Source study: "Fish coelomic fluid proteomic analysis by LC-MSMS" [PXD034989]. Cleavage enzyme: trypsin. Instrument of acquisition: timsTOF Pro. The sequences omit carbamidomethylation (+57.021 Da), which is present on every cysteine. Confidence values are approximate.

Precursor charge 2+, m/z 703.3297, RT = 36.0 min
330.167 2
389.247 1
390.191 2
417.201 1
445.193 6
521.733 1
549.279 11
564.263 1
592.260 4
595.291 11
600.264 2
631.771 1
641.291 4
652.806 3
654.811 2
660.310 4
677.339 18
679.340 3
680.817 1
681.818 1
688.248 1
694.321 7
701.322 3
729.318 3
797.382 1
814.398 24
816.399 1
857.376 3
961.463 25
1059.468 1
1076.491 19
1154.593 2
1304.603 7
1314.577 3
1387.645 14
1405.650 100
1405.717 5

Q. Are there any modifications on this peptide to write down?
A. Modifications to report: none.

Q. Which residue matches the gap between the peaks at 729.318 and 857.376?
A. Gap 128.058: glutamine (Q), residue mass 128.059.

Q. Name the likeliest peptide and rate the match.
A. TDIDFHQCITR
Probability correct: 99%

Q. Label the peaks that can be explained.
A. [(1405.650, "prec"), (961.463, "y7"), (814.398, "y6"), (1076.491, "y8"), (677.339, "y5"), (595.291, "y9++"), (549.279, "y4"), (1304.603, "y10"), (694.321, "prec-H2O++"), (445.193, "b4"), (592.260, "b5"), (660.310, "y5-NH3"), (729.318, "b6"), (652.806, "y10++"), (701.322, "a6"), (857.376, "b7"), (330.167, "b3"), (1059.468, "y8-NH3"), (564.263, "a5"), (389.247, "y3")]

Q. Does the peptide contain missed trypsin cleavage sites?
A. No.

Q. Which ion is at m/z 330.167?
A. m/z 330.167 is assigned as b3, that is, the first 3 residues (TDI), charge 1+.

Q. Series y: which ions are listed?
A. y3, y4, y5, y6, y7, y8, y9 and y10.